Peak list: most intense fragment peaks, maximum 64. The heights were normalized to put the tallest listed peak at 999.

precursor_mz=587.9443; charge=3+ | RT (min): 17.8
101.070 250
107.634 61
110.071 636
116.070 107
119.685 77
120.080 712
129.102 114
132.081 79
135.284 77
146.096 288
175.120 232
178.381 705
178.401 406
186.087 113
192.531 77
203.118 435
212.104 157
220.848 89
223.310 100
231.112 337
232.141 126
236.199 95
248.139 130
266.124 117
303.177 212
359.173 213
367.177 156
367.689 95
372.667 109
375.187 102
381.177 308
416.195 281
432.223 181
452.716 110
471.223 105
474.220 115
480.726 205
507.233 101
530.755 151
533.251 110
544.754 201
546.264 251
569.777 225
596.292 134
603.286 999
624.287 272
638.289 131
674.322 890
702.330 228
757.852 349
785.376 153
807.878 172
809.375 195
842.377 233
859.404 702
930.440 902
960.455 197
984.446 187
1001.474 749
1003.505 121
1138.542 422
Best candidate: [Delta:H(2)C(2)]-FGQGAHHAAGQAGNEAGR, 85%; else something else, 15%
Mods: an acetaldehyde adduct on the N-terminus | Precursor mass error: +1.1 ppm | Cleavages seen: 15 of 17 | Source protein: Suprabasin (SBSN, Q6UWP8) | Residues whose order the peaks leave open: F1-G2, A5-H6
Fragment matches:
| m/z | ion |
|---|---|
| 603.286 | y6 |
| 930.440 | y10 |
| 674.322 | y7 |
| 1001.474 | y11 |
| 120.080 | imm(F) |
| 859.404 | y9 |
| 110.071 | imm(H) |
| 203.118 | a2 |
| 1138.542 | y12 |
| 757.852 | y16-NH3^2+ |
| 231.112 | b2 |
| 381.177 | b7^2+ |
| 146.096 | a1 |
| 416.195 | b4 |
| 624.287 | b6 |
| 546.264 | y5 |
| 101.070 | imm(Q) |
| 842.377 | y9-NH3 |
| 175.120 | y1 |
| 702.330 | y15^2+ |
| 569.777 | y12^2+ |
| 359.173 | b3 |
| 303.177 | y3 |
| 480.726 | b10^2+ |
| 544.754 | b11^2+ |
| 960.455 | b10 |
| 984.446 | y11-NH3 |
| 432.223 | y4 |
| 596.292 | a6 |
| 232.141 | y2 |
| 266.124 | int(GAH) |
| 186.087 | int(GQ) |
| 372.667 | b7-NH3^2+ |

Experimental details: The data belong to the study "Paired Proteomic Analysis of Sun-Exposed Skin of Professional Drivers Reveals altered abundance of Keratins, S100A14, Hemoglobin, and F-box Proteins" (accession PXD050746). The sample originates from Homo sapiens. Paired proteomic study of facial skin from professional drivers, whose one side of the face receives more sun through the vehicle window than the other. Each participant gave one sample from each side of the face; this dataset is the validation cohort of seven bus drivers, compared to an earlier cohort measured on another instrument. Sample conditions: material: facial skin (microdermabrasion sample). Protein cleavage by trypsin. Instrument used: Orbitrap Fusion Lumos. Fragmentation used: HCD.